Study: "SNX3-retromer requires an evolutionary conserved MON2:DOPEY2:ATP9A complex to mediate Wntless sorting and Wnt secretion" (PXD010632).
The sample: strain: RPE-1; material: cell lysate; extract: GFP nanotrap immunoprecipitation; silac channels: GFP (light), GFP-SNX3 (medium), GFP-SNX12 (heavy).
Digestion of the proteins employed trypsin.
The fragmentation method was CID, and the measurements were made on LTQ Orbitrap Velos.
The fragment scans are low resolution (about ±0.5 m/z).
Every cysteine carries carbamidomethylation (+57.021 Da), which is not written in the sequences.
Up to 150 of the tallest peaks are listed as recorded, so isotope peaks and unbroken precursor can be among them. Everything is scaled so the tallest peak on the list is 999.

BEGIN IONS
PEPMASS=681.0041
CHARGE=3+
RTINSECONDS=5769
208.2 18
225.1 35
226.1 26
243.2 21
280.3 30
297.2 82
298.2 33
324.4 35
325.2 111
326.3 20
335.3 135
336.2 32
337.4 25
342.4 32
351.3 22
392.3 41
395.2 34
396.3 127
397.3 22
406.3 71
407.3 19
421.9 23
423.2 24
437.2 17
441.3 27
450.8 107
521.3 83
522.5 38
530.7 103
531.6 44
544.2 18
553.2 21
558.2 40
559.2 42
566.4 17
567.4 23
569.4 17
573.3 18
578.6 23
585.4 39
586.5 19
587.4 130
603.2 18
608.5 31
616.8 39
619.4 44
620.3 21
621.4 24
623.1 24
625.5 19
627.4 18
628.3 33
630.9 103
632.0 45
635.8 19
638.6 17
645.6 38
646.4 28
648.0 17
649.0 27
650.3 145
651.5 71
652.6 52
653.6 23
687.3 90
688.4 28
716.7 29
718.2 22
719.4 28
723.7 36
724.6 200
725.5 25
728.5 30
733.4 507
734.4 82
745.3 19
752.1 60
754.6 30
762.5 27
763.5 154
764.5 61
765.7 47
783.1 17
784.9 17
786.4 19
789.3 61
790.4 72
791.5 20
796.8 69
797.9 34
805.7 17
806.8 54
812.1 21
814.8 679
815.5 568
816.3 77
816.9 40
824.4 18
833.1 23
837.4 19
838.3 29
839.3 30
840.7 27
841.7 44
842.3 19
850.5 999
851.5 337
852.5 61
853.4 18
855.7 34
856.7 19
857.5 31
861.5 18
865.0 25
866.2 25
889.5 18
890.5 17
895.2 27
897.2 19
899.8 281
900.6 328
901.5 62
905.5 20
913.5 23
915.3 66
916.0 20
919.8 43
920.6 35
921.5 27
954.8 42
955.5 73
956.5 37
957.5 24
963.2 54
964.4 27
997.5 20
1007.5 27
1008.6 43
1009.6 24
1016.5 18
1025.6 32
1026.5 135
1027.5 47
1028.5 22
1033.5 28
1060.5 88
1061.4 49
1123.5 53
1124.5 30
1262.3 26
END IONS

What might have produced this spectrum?
* QNVAYEYLCHLEEAK(+8)R(+10) (confidence 0.99)

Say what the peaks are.
243.2 → b2
325.2 → b3-NH3
392.3 → y3
396.3 → b4-NH3
397.3 → b4-NH3+i
450.8 → y7^2
521.3 → y4
522.5 → y4+i
530.7 → y8^2
587.4 → y9^2
630.9 → b10-H2O^2
650.3 → y5
651.5 → y5+i
687.3 → b6-H2O or b11-H2O^2
724.6 → y11-H2O^2
733.4 → y11^2
763.5 → y6
764.5 → y6+i
814.8 → y12^2
850.5 → y13^2
899.8 → y14^2
900.6 → y7
901.5 → y7+i
1060.5 → y8
1061.4 → y8+i

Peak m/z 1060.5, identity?
The m/z 1060.5 peak is y8, meaning the last 8 residues (CHLEEAKR), charge 1+.

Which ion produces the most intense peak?
You are looking at y13^2 at m/z 850.5, which corresponds to the last 13 residues (AYEYLCHLEEAKR), charge 2+.